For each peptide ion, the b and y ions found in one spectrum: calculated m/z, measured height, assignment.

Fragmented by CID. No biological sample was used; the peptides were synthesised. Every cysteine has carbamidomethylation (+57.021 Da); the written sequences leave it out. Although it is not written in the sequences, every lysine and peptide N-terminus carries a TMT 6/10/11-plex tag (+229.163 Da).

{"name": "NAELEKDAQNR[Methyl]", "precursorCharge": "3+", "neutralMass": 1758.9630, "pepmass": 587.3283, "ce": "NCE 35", "ions": [[189.13,7,"y1"],[303.18,2,"y2"],[344.21,7,"b1"],[415.25,6,"b2"],[431.24,3,"y3"],[487.78,25,"y6^2"],[502.27,68,"y4"],[544.29,23,"b3"],[552.30,6,"y7^2"],[572.34,27,"b6^2"],[608.85,23,"y8^2"],[617.30,5,"y5"],[629.86,100,"b7^2"],[657.38,8,"b4"],[665.37,18,"b8^2"],[673.37,9,"y9^2"],[708.89,19,"y10^2"],[729.40,28,"b9^2"],[786.42,55,"b5"],[974.56,1,"y6"],[1103.60,4,"y7"]]}

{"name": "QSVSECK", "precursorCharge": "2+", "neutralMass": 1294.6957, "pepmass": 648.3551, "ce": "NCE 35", "ions": [[358.23,40,"b1"],[376.28,29,"y1"],[426.23,2,"y5^2"],[445.26,32,"b2"],[469.74,7,"y6^2"],[536.31,47,"y2"],[544.33,37,"b3"],[631.36,38,"b4"],[665.35,13,"y3"],[752.38,82,"y4"],[760.40,42,"b5"],[851.45,24,"y5"],[920.43,20,"b6"],[938.48,100,"y6"]]}

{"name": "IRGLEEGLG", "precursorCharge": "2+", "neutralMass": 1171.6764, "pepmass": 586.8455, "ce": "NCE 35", "ions": [[189.12,3,"y2"],[335.23,4,"b4^2"],[343.25,3,"b1"],[399.76,40,"b5^2"],[464.28,76,"b6^2"],[492.79,79,"b7^2"],[499.36,4,"b2"],[549.33,100,"b8^2"],[556.38,2,"b3"],[669.46,2,"b4"],[798.50,8,"b5"],[830.44,5,"y8"],[927.55,8,"b6"],[984.57,28,"b7"]]}

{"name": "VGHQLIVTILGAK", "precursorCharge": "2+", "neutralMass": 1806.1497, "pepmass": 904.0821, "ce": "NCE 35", "ions": [[329.24,12,"b1"],[376.28,88,"y1"],[386.26,12,"b2"],[447.31,25,"y2"],[504.33,75,"y3"],[522.35,6,"y8^2"],[523.32,62,"b3"],[617.42,75,"y4"],[651.38,56,"b4"],[652.42,19,"b10^2"],[680.93,6,"b11^2"],[716.45,19,"b12^2"],[730.50,31,"y5"],[764.46,62,"b5"],[831.55,81,"y6"],[877.55,100,"b6"],[930.62,62,"y7"],[976.61,62,"b7"],[1043.70,62,"y8"],[1077.66,19,"b8"],[1156.79,44,"y9"],[1190.75,25,"b9"],[1284.85,44,"y10"],[1303.83,44,"b10"],[1360.85,12,"b11"],[1421.90,12,"y11"],[1431.89,31,"b12"],[1478.93,19,"y12"]]}

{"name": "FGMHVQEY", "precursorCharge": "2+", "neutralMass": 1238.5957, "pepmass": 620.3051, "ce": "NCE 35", "ions": [[182.08,2,"y1"],[311.12,1,"y2"],[338.16,1,"y5^2"],[351.68,12,"b4^2"],[401.22,7,"b5^2"],[439.18,8,"y3"],[465.25,44,"b6^2"],[529.77,100,"b7^2"],[538.25,15,"y4"],[565.30,6,"b3"],[675.31,2,"y5"],[702.36,16,"b4"],[801.43,25,"b5"],[929.49,5,"b6"]]}

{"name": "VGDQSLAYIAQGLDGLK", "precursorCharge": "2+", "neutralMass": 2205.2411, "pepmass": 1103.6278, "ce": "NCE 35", "ions": [[329.24,3,"b1"],[376.28,32,"y1"],[489.36,5,"y2"],[501.29,63,"b3"],[546.38,100,"y3"],[629.35,13,"b4"],[653.88,5,"y10^2"],[661.41,13,"y4"],[689.40,3,"y11^2"],[716.38,18,"b5"],[745.94,3,"y12^2"],[774.49,5,"y5"],[829.46,32,"b6"],[831.51,32,"y6"],[900.50,42,"b7"],[911.00,3,"y15^2"],[959.57,13,"y7"],[1030.61,61,"y8"],[1063.56,45,"b8"],[1143.69,26,"y9"],[1176.65,45,"b9"],[1247.68,26,"b10"],[1306.76,26,"y10"],[1375.74,24,"b11"],[1377.79,26,"y11"],[1432.76,5,"b12"],[1490.88,11,"y12"],[1545.85,13,"b13"],[1577.91,11,"y13"],[1660.87,89,"b14"],[1705.97,39,"y14"],[1717.90,5,"b15"],[1830.98,18,"b16"],[1878.02,11,"y16"]]}

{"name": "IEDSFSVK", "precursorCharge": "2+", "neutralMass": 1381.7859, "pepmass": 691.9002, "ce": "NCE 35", "ions": [[343.25,10,"b1"],[376.28,8,"y1"],[398.74,3,"y5^2"],[472.30,3,"b2"],[475.34,4,"y2"],[587.32,100,"b3"],[674.36,6,"b4"],[796.48,99,"y5"],[908.46,16,"b6"],[911.50,26,"y6"],[1007.52,2,"b7"],[1040.55,8,"y7"]]}

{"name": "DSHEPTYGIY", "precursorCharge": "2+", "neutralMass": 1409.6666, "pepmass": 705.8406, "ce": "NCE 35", "ions": [[345.20,2,"b1"],[398.20,1,"b5^2"],[448.72,4,"b6^2"],[515.25,2,"y4"],[530.25,8,"b7^2"],[533.75,1,"y9^2"],[558.76,100,"b8^2"],[569.29,11,"b3"],[615.30,69,"b9^2"],[698.33,17,"b4"],[713.35,4,"y6"],[842.39,2,"y7"],[896.43,4,"b6"],[1059.49,2,"b7"],[1066.48,1,"y9"],[1116.52,2,"b8"]]}

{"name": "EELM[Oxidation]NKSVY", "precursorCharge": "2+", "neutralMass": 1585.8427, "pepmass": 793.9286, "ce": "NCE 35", "ions": [[359.21,14,"b1"],[488.26,24,"b2"],[601.34,19,"b3"],[610.34,24,"b6^2"],[653.86,38,"b7^2"],[703.39,100,"b8^2"],[725.44,10,"y4"],[748.37,5,"b4"],[839.48,14,"y5"],[986.52,5,"y6"],[1099.60,10,"y7"],[1228.64,10,"y8"]]}